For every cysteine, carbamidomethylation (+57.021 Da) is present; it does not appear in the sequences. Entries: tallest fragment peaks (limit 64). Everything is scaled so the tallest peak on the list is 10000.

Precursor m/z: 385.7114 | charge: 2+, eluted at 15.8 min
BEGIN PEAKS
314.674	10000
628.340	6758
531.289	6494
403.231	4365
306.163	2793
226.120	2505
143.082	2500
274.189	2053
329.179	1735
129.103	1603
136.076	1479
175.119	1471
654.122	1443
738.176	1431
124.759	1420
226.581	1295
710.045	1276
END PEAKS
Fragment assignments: y5++ (314.674); y5 (628.340); y4 (531.289); y3 (403.231); y5-NH3++ (306.163); internal PQ (226.120); b2 (143.082); y2 (274.189); y1 (175.119)
Best match: AAPQEVR
Confidence: confident, 99%
Molecular formula: C32H55N11O11 | Calculated mass: 769.4083 Da | Share of listed intensity explained: 77% | Cleavages seen: 5 of 6 | Species: Trichoplusia ni | Measured neutral mass: 769.408 Da

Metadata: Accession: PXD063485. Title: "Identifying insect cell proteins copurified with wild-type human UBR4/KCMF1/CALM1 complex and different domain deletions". Origin (species): Trichoplusia ni. Sample conditions: strain: High Five cells; material: purified recombinant human UBR4/KCMF1/CALM1 complex with copurified insect proteins; extract: HisTrap affinity and size-exclusion purification. The enzyme used for digestion was Asp-N. Note that the data were acquired on Orbitrap Exploris 480 with HCD fragmentation.